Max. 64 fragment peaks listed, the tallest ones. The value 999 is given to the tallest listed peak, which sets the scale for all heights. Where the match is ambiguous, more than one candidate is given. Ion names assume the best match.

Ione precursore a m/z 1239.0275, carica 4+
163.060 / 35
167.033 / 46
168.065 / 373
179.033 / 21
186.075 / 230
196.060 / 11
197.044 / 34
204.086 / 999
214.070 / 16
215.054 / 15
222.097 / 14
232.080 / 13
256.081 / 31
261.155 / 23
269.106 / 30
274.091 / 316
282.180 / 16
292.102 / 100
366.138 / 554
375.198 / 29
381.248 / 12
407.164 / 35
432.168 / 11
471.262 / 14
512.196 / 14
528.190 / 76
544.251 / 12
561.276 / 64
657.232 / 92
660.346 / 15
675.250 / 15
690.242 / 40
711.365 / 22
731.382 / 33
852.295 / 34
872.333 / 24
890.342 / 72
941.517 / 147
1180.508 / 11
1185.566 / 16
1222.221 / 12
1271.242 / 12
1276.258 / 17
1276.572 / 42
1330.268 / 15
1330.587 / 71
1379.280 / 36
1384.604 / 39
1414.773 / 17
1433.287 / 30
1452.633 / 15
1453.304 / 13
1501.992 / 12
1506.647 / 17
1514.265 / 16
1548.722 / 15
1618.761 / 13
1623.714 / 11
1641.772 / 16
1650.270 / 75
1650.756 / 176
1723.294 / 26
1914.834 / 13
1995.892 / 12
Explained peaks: 168.07 ox HexNAc-2H2O | 186.08 ox HexNAc-H2O | 204.09 ox HexNAc | 261.16 y3 | 269.11 b2 | 274.09 ox NeuAc-H2O | 282.18 internal-PIA | 292.10 ox NeuAc | 366.14 ox HexHexNAc | 375.20 y4 | 381.25 internal-VPIA | 432.17 b3 | 471.26 y9 2+ | 512.20 ox HexHexNAcFuc | 528.19 ox Hex2HexNAc | 544.25 y5-NH3 | 561.28 y5 | 657.23 ox HexHexNAcNeuAc | 660.35 y6 | 675.25 b5 | 731.38 y7 | 872.33 b7-H2O | 890.34 b7 | 941.52 y9 | 1222.22 Y3 3+ | 1548.72 Y0 2+ | 1650.27 Y1 2+ | 1723.29 Y1+Fuc 2+
Likeliest peptide: MHYDQSQPPYYN[Glycan:HexNAc3Hex5Fuc1NeuAc1]VTAM[Oxidation]NVPIAVWNGGK
Certainty: 0.90
Calculated mass: 4952.0825 Da | Intensity explained: 77% | Bonds covered: 10 of 26 | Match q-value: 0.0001 | Precursor neutral mass: 4952.081 Da | Order not shown by the fragments: M1-H2, D4-Q5, S6-Q7, P8-V18, P19-I20, G25-K27

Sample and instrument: Digestion enzyme: trypsin. The fragments were produced by HCD.